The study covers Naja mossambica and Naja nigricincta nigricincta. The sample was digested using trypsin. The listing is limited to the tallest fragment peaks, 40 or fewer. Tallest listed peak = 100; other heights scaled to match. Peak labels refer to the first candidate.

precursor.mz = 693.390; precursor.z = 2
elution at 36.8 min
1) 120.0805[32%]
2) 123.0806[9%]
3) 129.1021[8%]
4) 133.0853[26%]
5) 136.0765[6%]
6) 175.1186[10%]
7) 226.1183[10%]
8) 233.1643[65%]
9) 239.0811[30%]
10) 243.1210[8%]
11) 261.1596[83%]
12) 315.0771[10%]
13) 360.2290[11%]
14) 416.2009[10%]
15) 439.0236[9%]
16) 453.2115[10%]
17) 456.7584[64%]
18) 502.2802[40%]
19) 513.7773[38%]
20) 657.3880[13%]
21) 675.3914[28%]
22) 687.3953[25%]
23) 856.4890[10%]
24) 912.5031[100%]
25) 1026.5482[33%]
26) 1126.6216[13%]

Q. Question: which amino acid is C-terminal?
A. Arginine, symbol R.

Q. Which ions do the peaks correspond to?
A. imm. F (120.08); y1 (175.12); internal PQ (226.12); a2 (233.16); b2 (261.16); b3 (360.23); y8²⁺ (456.76); y4 (502.28); y9²⁺ (513.78); y6 (687.40); y8 (912.50); y9 (1026.55)

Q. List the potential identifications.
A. FLVNPQGKPVMR
How sure: 99%

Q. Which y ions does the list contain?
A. y1, y4, y6, y8 and y9.

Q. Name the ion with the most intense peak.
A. m/z 912.5031, ion y8, the last 8 residues (PQGKPVMR), charge 1+.

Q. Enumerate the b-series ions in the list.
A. b2 and b3.

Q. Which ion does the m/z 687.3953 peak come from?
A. m/z: 687.3953 | Ion: y6 | Description: the last 6 residues (GKPVMR), charge 1+